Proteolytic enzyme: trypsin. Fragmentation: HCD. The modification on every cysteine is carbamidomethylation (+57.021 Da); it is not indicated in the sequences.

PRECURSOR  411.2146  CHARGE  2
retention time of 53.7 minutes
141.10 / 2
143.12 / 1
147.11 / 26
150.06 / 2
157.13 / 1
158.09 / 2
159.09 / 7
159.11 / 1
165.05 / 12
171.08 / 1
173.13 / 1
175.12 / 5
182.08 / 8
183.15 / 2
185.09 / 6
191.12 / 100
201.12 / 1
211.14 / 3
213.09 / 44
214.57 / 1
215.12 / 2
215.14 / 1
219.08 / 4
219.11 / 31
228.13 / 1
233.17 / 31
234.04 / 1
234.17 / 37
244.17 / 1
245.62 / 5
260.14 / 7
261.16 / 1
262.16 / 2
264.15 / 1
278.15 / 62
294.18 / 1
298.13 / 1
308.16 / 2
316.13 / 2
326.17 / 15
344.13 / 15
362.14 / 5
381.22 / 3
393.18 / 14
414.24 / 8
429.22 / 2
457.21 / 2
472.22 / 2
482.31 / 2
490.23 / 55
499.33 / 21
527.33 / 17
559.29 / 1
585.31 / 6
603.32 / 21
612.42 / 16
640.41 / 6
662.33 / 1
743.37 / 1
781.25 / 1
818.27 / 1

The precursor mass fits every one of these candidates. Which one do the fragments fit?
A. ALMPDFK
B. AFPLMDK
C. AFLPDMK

Answer: C, AFLPDMK. Match counts for b and y ions: 2 for A, 4 for B and 7 for C.

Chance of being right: 98%
Explained peaks: 147.11 y1, 183.15 internal LP-CO, 185.09 internal PD-CO, 191.12 a2, 211.14 internal LP, 213.09 internal PD, 219.11 b2, 233.17 internal FL-CO, 245.62 y4++, 260.14 y2-H2O, 261.16 internal FL, 278.15 y2, 326.17 internal LPD, 344.13 internal PDM, 393.18 y3, 457.21 internal LPDM, 472.22 y4-H2O, 490.23 y4, 585.31 y5-H2O, 603.32 y5